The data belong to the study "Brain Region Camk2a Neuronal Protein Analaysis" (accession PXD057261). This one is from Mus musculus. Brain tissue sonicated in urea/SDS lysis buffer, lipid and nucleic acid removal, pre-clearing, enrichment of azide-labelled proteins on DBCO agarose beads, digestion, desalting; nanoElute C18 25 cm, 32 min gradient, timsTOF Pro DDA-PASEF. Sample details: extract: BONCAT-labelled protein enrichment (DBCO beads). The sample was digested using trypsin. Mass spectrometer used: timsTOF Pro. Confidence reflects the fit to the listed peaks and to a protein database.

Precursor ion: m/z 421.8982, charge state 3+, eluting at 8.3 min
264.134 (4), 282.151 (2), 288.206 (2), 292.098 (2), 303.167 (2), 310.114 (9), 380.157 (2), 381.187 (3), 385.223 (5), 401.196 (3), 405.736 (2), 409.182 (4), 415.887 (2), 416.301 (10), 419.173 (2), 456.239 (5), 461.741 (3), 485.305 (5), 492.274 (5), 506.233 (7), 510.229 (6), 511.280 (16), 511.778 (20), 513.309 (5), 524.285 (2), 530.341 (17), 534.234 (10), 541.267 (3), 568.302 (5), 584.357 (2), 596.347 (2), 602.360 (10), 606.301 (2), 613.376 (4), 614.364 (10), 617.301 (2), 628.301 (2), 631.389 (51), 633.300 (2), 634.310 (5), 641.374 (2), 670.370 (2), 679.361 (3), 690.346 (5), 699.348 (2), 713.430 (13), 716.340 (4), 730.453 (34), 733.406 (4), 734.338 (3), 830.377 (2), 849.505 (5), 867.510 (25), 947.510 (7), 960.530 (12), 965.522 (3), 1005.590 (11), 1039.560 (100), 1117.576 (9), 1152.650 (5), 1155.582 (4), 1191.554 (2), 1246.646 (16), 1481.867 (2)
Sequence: [Glu->pyro-Glu]-ELGDHVTNLRK (prob. 80%)
Observed mass: 1262.673 Da
Marked peaks:
264.134 4 b_3-H2O
282.151 2 ?
288.206 2 ?
292.098 2 ?
303.167 2 ?
310.114 9 int. GDH
380.157 2 ?
381.187 3 ?
385.223 5 ?
401.196 3 ?
405.736 2 ?
409.182 4 int. GDHV
415.887 2 precursor-H2O(3+)
416.301 10 y_3
419.173 2 ?
456.239 5 ?
461.741 3 ?
485.305 5 ?
492.274 5 ?
506.233 7 a_5
510.229 6 ?
511.280 16 y_9-H2O(2+)
511.778 20 y_9-NH3(2+)
513.309 5 y_4-NH3
524.285 2 ?
530.341 17 y_4
534.234 10 b_5
541.267 3 ?
568.302 5 ?
584.357 2 ?
596.347 2 ?
602.360 10 ?
606.301 2 ?
613.376 4 y_5-H2O
614.364 10 y_5-NH3
617.301 2 ?
628.301 2 ?
631.389 51 y_5
633.300 2 b_6
634.310 5 ?
641.374 2 ?
670.370 2 ?
679.361 3 ?
690.346 5 ?
699.348 2 ?
713.430 13 y_6-NH3
716.340 4 b_7-H2O
730.453 34 y_6
733.406 4 ?
734.338 3 b_7
830.377 2 b_8-H2O
849.505 5 y_7-H2O
867.510 25 y_7
947.510 7 ?
960.530 12 ?
965.522 3 y_8-NH3
1005.590 11 ?
1039.560 100 y_9
1117.576 9 b_10
1152.650 5 y_10
1155.582 4 ?
1191.554 2 ?
1246.646 16 ?
1481.867 2 ?